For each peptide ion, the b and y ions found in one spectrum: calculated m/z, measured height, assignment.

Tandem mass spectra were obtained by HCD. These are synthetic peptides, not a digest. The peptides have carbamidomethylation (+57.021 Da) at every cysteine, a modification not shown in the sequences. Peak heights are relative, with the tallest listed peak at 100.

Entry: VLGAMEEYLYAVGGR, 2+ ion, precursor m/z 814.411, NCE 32
175.1190   26 y1
213.1598   37 b2
232.1404   12 y2
270.1812   63 b3
289.1619   46 y3
341.2183   30 b4
388.2303   27 y4
459.2674   42 y5
622.3307   65 y6
708.3348   7 y13++
735.4148   52 y7
898.4781   80 y8
1027.5208   65 y9
1156.5634   79 y10
1287.6038   69 y11
1358.6409   20 y12
1415.6624   100 y13

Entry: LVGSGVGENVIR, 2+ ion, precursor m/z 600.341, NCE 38
175.1190   92 y1
213.1598   29 b2
270.1812   10 b3
288.2030   10 y2
501.3144   14 y4
687.3784   58 y6
786.4468   12 y7
843.4683   26 y8
930.5003   12 y9
987.5218   100 y10
1086.5902   8 y11

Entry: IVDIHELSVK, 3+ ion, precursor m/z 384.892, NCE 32
147.1128   100 y1
213.1598   18 b2
246.1812   18 y2
328.1867   4 b3
333.2133   17 y3
356.7030   81 y6++
413.2451   27 y7++
446.2973   19 y4
470.7585   19 y8++
520.2928   17 y9++
575.3399   38 y5
707.3723   10 b6
712.3988   42 y6
825.4828   10 y7
940.5098   9 y8

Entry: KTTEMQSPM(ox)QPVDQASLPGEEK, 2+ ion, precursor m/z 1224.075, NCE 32
276.1554   8 y2
405.1980   2 y3
462.2195   6 y4
559.2722   100 y5
591.2807   5 b5
672.3563   9 y6
719.3392   5 b6
759.3883   9 y7
806.3713   14 b7
830.4254   4 y8
844.8846   4 b15++
958.4840   9 y9
1073.5110   6 y10
1178.5181   9 b10
1269.6321   16 y12
1374.6392   4 b12
1888.8779   5 b17

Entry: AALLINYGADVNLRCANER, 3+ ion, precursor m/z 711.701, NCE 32
143.0815   7 b2
175.1190   11 y1
256.1656   58 b3
304.1616   1 y2
369.2496   20 b4
403.1903   1 y6++
418.2045   1 y3
459.7323   1 y7++
482.3337   2 b5
489.2416   2 y4
516.7538   2 y8++
566.2880   39 y9++
596.3766   1 b6
623.8015   4 y10++
649.2722   4 y5
659.3201   5 y11++
687.8307   45 y12++
759.4399   1 b7
769.3624   35 y13++
805.3734   1 y6
826.3839   100 y14++
882.9260   80 y15++
915.4700   1 b17++
918.4574   1 y7
939.4680   28 y16++
996.0100   5 y17++
1031.5286   1 y18++
1032.5004   1 y8
1131.5687   1 y9

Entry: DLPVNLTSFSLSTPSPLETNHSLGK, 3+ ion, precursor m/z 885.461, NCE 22
147.1128   1 y1
204.1343   1 y2
229.1183   3 b2
326.1711   2 b3
425.2395   1 b4
539.2824   1 b5
548.2933   1 y10++
640.3357   5 y12++
652.3665   2 b6
690.8595   2 y13++
734.3755   2 y14++
753.4141   1 b7
790.9175   1 y15++
834.4336   4 y16++
885.4424   100 y8
907.9678   3 y17++
951.4838   5 y18++
1002.0076   14 y19++
1058.5497   5 y20++
1115.5712   12 y21++
1165.1053   4 y22++
1213.6317   16 y23++
1279.6641   3 y12